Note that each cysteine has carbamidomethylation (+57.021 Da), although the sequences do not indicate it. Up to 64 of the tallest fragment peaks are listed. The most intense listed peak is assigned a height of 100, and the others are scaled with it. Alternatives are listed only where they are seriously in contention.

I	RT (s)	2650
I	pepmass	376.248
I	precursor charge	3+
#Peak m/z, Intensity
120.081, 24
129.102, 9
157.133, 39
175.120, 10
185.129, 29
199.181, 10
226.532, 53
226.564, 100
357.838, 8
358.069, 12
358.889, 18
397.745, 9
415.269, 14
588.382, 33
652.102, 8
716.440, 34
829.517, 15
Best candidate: IALLQTALKR (secure, 99%)
Modifications: none; Calculated monoisotopic mass: 1125.7234 Da; Cleavages seen: 5 of 9; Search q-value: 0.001
Annotated peaks: 157.133 [a2], 175.120 [y1], 185.129 [b2], 415.269 [y7++], 588.382 [y5], 716.440 [y6], 829.517 [y7]

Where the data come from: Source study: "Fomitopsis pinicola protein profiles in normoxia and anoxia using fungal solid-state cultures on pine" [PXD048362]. The sample under study is from Fomitopsis pinicola. Cleaved with trypsin. Mass spectrometer: Orbitrap Exploris 480.